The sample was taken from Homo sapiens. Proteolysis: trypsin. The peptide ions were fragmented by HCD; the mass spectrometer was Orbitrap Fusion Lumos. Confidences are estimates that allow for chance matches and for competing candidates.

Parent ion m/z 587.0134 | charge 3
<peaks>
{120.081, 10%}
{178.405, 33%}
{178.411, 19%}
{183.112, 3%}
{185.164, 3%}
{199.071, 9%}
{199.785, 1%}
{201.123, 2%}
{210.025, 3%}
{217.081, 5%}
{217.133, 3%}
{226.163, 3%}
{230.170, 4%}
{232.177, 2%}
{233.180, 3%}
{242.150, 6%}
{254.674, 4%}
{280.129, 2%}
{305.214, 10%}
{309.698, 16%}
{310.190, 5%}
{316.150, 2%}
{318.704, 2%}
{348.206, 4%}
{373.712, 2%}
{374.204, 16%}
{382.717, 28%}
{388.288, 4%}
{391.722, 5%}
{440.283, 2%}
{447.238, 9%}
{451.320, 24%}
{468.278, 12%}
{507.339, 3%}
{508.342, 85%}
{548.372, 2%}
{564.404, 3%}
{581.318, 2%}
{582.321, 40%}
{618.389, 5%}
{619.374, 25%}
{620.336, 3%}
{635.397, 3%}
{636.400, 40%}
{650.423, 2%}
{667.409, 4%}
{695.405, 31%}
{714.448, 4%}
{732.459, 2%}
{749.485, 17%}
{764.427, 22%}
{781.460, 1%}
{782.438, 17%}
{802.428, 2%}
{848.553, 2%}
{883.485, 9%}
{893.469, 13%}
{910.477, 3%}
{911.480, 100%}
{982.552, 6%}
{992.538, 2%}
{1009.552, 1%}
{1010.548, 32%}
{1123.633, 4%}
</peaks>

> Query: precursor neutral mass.
1758.018 Da [(m/z − 1.00728) × 3].

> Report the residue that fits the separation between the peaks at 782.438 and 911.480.
That is a gap of 129.042, so it matches glutamate (E) (residue mass 129.043).

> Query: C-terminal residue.
K = lysine.

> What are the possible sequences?
1. [TMTpro]-YNLSEVLQGK[TMTpro] (99%)

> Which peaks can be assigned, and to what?
451.320 = y1, 226.163 = y1(2+), 508.342 = y2, 254.674 = y2(2+), 636.400 = y3, 318.704 = y3(2+), 749.485 = y4, 848.553 = y5, 468.278 = b1, 582.321 = b2, 695.405 = b3, 782.438 = b4, 911.480 = b5, 1010.548 = b6, 1123.633 = b7, 618.389 = y3-18, 619.374 = y3-17, 310.190 = y3-17(2+), 732.459 = y4-17, 764.427 = b4-18, 893.469 = b5-18, 992.538 = b6-18, 440.283 = a1, 667.409 = a3, 883.485 = a5, 982.552 = a6, 183.112 = internal LS-18, 199.071 = internal SE-18, 201.123 = internal LS, 217.081 = internal SE, 242.150 = internal LQ, 316.150 = internal SEV, 305.214 = whole tag

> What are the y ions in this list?
y1, y2, y3, y4 and y5.

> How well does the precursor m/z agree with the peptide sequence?
From the calculated m/z, 587.0130, an error of +0.6 ppm follows.

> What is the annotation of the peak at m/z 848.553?
The ion at m/z 848.553 is y5, corresponding to the last 5 residues (VLQGK), charge 1+.